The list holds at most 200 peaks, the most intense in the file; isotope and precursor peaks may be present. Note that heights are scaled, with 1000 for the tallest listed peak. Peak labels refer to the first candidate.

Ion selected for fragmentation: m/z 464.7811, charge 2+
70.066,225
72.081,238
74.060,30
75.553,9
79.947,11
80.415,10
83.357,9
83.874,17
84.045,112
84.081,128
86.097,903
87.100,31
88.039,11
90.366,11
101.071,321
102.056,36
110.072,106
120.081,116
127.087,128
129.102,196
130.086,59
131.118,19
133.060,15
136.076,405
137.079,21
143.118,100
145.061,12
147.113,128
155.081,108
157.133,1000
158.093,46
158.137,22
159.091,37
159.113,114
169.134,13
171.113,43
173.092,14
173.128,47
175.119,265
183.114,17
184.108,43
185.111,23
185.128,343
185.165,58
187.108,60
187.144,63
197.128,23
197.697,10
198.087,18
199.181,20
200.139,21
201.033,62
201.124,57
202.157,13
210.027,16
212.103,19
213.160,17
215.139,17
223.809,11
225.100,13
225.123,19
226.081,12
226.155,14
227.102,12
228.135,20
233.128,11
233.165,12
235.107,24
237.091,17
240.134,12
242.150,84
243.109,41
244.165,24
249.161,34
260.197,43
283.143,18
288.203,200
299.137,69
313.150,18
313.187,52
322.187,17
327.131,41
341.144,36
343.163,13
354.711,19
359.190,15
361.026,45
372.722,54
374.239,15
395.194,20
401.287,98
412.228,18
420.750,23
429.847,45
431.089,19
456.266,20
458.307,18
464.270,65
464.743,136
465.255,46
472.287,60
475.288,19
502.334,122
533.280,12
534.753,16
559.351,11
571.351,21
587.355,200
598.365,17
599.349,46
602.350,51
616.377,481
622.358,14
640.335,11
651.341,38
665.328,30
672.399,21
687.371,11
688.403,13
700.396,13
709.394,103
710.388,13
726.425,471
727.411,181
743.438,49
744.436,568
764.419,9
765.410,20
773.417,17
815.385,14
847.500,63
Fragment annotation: y1+ 175.119, y2+ 288.203, y3+ 401.287, y4+ 502.334, y5+ 616.377, y6+ 744.436, y6++ 372.722, b2+ 185.128, b3+ 313.187, y1-NH3+ 158.093, y5-H2O+ 598.365, y5-NH3+ 599.349, y6-H2O+ 726.425, y6-NH3+ 727.411, y7-NH3++ 420.750, a2+ 157.133, precursor-NH3++ 456.266, int TL-CO 187.144, int TL-H2O 197.128, int TL 215.139, int LQ 242.150, int QN 243.109, immonium T 74.060, immonium Q-NH3 84.045, immonium L/I 86.097, immonium Q 101.071, immonium L/I isotope 87.100, a2+ isotope 158.137
ID: ALQNTLLR
Confidence: 0.99
Modified residues: none
Calculated mass: 927.5502 Da
Precursor mass error: -2.7 ppm
Explained intensity: 55%
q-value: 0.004
Precursor neutral mass: 927.548 Da
Residues whose order the peaks leave open: A1-L2

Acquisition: Sample origin: Arabidopsis thaliana. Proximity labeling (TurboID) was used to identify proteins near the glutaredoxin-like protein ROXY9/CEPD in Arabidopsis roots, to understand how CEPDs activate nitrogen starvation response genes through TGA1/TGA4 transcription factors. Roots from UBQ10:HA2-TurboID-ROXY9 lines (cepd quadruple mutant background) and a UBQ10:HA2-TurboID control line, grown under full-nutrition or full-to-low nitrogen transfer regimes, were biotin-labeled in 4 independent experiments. The sample: strain: Col-0; material: root; treatment: biotin 150 µM, 1 h; extract: streptavidin pull-down of biotinylated proteins. Digestion enzyme: trypsin. Instrument = Q Exactive HF. The software merged each recognised isotope cluster into one peak at charge 1.